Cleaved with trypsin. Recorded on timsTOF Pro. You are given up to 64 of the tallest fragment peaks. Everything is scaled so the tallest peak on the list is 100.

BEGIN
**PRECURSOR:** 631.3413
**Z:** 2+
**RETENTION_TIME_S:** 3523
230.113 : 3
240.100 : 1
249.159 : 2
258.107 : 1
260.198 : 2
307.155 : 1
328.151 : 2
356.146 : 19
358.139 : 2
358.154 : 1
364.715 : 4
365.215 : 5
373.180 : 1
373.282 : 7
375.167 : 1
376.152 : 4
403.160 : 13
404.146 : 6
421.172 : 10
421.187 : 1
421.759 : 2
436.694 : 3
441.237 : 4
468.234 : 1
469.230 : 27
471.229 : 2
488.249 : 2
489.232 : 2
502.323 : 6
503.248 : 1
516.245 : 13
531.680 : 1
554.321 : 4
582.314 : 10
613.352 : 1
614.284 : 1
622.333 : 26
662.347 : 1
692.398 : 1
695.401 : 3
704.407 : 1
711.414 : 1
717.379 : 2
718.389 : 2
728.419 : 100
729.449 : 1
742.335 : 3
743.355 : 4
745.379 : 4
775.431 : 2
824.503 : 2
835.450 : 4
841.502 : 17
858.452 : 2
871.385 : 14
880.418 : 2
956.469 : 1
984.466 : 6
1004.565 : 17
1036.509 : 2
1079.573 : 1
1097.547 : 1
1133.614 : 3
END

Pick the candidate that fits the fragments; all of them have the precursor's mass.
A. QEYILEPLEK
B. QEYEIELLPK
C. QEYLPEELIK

C
Number of matched b and y ions: 7 for A, 5 for B and 10 for C.

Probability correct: 99%
Identified fragments: 260.198 y2 +IK, 373.282 y3 +L, 502.323 y4 +E, 728.419 y6 +PE, 364.715 y6(2+), 841.502 y7 +L, 1004.565 y8 +Y, 1133.614 y9 +E, 258.107 b2 +QE, 421.172 b3 +Y, 613.352 y5-H2O, 240.100 b2-H2O, 403.160 b3-H2O, 404.146 b3-NH3, 516.245 b4-H2O, 614.284 b5-NH3, 742.335 b6-H2O, 871.385 b7-H2O, 984.466 b8-H2O, 1097.547 b9-H2O, 230.113 a2, 622.333 parent-H2O(2+), 356.146 internal-PEE, 469.230 internal-LPEE, 503.248 internal-EYLP, 582.314 internal-PEELI